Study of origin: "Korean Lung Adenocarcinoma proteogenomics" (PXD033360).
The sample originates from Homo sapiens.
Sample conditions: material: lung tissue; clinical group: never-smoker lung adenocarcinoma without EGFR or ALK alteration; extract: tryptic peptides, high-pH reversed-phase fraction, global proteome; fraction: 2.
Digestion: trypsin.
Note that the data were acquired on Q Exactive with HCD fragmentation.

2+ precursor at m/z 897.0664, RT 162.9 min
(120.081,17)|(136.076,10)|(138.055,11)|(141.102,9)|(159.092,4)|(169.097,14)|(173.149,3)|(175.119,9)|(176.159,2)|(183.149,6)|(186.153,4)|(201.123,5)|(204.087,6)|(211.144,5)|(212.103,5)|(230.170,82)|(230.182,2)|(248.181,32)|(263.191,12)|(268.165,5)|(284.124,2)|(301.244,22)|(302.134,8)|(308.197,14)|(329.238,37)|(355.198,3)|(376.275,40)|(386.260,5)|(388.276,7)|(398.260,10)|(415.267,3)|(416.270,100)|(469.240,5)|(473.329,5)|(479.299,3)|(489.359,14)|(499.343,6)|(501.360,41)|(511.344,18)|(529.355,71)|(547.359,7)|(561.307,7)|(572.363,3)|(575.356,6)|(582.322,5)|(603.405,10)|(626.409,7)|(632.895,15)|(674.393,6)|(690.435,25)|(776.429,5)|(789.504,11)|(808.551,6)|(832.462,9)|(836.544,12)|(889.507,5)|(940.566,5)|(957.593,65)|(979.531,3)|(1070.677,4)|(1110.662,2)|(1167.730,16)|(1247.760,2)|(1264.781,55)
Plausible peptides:
  (tmt)-VSLPPIPAVSNIK(tmt) 99%
Calculated mass: 1792.1228 Da
Precursor mass error: -2.5 ppm
Matched intensity: 80%
Bonds covered: 11 of 12
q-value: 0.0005
Protein: Ubiquitin-associated protein 1 (UBAP1, Q9NZ09)
Organism: Homo sapiens
Measured neutral mass: 1792.118 Da
Assigned peaks:
| m/z | ion |
|---|---|
| 416.270 | b2 |
| 230.170 | intact tag |
| 529.355 | b3 |
| 957.593 | y7 |
| 1264.781 | y10 |
| 501.360 | a3 |
| 376.275 | y1 |
| 329.238 | b1 |
| 690.435 | y4 |
| 301.244 | a1 |
| 511.344 | b3-H2O |
| 1167.730 | y9 |
| 632.895 | y10^2+ |
| 308.197 | internal LPP |
| 169.097 | internal PA |
| 489.359 | y2 |
| 836.544 | b6 |
| 789.504 | y5 |
| 398.260 | b2-H2O |
| 603.405 | y3 |
| 141.102 | internal PA-CO |
| 626.409 | b4 |
| 388.276 | a2 |
| 808.551 | a6 |
| 183.149 | internal LP-CO |
| 575.356 | internal PPIPAV |
| 582.322 | internal PAVSNI |
| 268.165 | internal PAV |
| 211.144 | internal LP |
| 940.566 | y7-NH3 |
| 469.240 | internal PAVSN |
| 201.123 | internal SL |
| 1070.677 | y8 |
| 355.198 | internal PAVS |
| 479.299 | y7^2+ |
| 1247.760 | y10-NH3 |